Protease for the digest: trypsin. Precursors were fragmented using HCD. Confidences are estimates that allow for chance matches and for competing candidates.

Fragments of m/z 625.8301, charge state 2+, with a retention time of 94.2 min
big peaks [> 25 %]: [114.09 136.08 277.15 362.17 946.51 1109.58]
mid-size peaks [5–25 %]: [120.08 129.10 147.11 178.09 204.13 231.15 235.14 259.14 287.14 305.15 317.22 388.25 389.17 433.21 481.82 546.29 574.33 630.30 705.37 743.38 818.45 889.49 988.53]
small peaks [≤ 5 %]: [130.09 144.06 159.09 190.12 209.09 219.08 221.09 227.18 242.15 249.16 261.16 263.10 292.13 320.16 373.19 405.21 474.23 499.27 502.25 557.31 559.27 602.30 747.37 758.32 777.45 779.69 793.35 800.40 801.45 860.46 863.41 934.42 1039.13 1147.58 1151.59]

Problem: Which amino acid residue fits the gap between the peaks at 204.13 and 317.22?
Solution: The two peaks differ by 113.09; this matches leucine or isoleucine (L/I), residue mass 113.08.

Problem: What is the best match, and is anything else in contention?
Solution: [Acetyl]-VYGALMWALGK (confident, 99%)

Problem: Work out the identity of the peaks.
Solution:
- 114.09: a1
- 129.10: y1-H2O
- 130.09: y1-NH3
- 136.08: imm(Y)
- 147.11: y1
- 159.09: imm(W)
- 204.13: y2
- 221.09: int YG
- 242.15: int GAL
- 277.15: a2
- 287.14: b2-H2O
- 292.13: int YGA
- 305.15: b2
- 317.22: y3
- 362.17: b3
- 373.19: int GALM
- 388.25: y4
- 405.21: a4
- 433.21: b4
- 502.25: int ALMW
- 546.29: b5
- 557.31: y5-NH3
- 574.33: y5
- 705.37: y6
- 818.45: y7
- 863.41: b7
- 889.49: y8
- 946.51: y9
- 1109.58: y10